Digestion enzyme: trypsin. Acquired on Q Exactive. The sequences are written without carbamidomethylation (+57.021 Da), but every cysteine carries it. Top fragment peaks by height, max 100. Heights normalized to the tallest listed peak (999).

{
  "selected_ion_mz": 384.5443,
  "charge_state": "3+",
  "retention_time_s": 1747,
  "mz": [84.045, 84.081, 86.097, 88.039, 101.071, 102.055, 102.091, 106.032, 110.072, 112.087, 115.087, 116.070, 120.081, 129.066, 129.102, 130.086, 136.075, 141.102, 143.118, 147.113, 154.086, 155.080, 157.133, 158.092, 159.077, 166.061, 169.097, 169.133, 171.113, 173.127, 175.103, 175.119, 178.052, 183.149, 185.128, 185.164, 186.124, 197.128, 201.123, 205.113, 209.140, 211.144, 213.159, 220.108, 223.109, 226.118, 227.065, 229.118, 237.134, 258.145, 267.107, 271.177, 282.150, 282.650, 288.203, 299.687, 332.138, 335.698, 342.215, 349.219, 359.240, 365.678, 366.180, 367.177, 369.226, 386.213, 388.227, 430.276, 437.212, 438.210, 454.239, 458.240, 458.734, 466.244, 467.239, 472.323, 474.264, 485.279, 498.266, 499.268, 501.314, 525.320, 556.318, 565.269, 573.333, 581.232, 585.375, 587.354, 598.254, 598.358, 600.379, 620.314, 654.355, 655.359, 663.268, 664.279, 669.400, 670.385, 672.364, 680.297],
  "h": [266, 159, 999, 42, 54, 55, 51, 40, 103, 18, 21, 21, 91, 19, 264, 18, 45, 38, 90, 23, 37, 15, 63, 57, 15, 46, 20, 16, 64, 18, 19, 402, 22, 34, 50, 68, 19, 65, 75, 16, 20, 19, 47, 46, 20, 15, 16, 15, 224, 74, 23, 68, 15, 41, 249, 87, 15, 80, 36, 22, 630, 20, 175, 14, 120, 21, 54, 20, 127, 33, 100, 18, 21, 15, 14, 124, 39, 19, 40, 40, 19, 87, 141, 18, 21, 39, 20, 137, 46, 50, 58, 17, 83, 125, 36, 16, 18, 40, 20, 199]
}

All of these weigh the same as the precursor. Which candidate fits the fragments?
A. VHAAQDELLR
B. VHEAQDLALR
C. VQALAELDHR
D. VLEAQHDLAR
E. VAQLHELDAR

B, which is VHEAQDLALR. Matched b and y ion counts: 4 for A, 11 for B, 1 for C, 4 for D and 3 for E.

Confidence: high, 99%
Labelled peaks: imm(L/I) at 86.097, y3 at 359.240, y1 at 175.119, imm(E-H2O) at 84.045, y2 at 288.203, b2 at 237.134, b6 at 680.297, b3 at 366.180, y5 at 587.354, b4 at 437.212, y4 at 472.323, imm(H) at 110.072, internal DL-CO at 201.123, y2-NH3 at 271.177, internal LA-CO at 157.133, y1-NH3 at 158.092, imm(E) at 102.055, imm(Q) at 101.071, internal LA at 185.128, imm(D) at 88.039, b6-NH3 at 663.268, y3-NH3 at 342.215, internal HE at 267.107, a2 at 209.140, imm(R-NH3) at 112.087, y8^2 at 458.240, b5 at 565.269, b6-NH3^2 at 332.138, internal DL at 229.118
Apparently also in the isolation window: VLAVGPGR [z=2] - b2 at 213.159, y4 at 386.213, y5 at 485.279, y6 at 556.318, y7 at 669.400